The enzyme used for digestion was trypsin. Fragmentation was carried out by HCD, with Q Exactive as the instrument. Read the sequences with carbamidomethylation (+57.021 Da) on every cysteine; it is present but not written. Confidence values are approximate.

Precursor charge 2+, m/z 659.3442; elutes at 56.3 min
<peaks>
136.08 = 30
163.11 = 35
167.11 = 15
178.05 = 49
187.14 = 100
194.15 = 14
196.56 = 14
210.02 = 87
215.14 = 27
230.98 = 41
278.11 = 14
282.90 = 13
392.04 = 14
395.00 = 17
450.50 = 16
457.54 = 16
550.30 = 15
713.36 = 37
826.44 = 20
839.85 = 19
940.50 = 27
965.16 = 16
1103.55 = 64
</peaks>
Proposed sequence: TIYNLYIFDR
How sure: 99%
PTMs: none; Elemental formula: C63H92N14O17; Monoisotopic mass: 1316.6765 Da; Intensity explained: 48%; Cleavages seen: 5 of 9; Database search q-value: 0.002; Residues the ladder does not order: T1-I2, I7-R10
Annotation:
Y immonium 136.08
a2+ 187.14
b2+ 215.14
int(YN) 278.11
y4+ 550.30
y5+ 713.36
y6+ 826.44
y7+ 940.50
y8+ 1103.55